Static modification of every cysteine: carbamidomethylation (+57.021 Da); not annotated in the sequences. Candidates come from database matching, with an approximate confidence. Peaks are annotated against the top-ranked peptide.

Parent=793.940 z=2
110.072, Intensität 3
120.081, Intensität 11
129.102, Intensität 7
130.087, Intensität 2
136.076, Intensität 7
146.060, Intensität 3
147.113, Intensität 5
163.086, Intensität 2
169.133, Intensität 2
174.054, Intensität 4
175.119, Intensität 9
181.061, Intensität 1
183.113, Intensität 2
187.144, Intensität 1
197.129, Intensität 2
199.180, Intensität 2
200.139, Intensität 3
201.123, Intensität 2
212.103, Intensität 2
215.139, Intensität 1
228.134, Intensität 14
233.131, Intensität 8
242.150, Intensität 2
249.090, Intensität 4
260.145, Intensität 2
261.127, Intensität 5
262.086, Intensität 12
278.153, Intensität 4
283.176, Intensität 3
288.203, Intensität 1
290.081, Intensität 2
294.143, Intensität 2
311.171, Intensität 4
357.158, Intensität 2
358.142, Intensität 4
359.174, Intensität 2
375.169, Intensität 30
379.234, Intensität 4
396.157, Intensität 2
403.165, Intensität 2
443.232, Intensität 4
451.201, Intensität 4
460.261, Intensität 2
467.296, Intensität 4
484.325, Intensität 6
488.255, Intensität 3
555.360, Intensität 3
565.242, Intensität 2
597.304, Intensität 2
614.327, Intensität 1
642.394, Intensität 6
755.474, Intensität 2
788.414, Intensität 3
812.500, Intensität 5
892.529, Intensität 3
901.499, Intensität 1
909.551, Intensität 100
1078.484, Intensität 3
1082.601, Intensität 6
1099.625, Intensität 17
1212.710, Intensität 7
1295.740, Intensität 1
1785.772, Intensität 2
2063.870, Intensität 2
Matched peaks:
int(PV-CO)	169.13
y1	175.12
int(LS-H2O)	183.11
int(PV)	197.13
a2	200.14
int(LS)	201.12
b2	228.13
int(M(ox)L-CO)	233.13
int(M(ox)L)	261.13
int(NM(ox))	262.09
y2	288.20
b3-CH4SO	311.17
b3-H2O	357.16
b3-NH3	358.14
b3	375.17
int(M(ox)LW(kyn))	451.20
a4	460.26
y4-NH3	467.30
y4	484.33
b4	488.26
y5	555.36
int(NM(ox)LW(kyn))	565.24
b5-CH4SO	614.33
y6	642.39
y7	755.47
y8	812.50
y9-NH3	892.53
y9	909.55
y10-NH3	1082.60
y10	1099.63
y11	1212.71
y12-CH4SO	1295.74
Rank 1: INM(ox)LW(kyn)PGLSAPVIR, probability 0.90
PTMs: oxidation on M3 and oxidation to kynurenine on W5
Matched intensity: 74%
Bond coverage: 11 of 13
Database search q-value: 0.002
Protein match: Small ribosomal subunit protein uS5m (LOC118275607, A0A2H1WPZ6)
Precursor neutral mass: 1585.865 Da
Residues whose order the peaks leave open: I1-N2, P11-V12

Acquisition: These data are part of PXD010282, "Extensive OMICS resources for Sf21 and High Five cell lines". Species in the dataset: Spodoptera frugiperda and Trichoplusia ni. The sample: strain: Sf21; material: cells; extract: tryptic peptides, high pH reversed-phase prefractionated; method: MaxQuant Andromeda peak list, HCD FTMS. Digested with trypsin. The software merged each recognised isotope cluster into one peak at charge 1.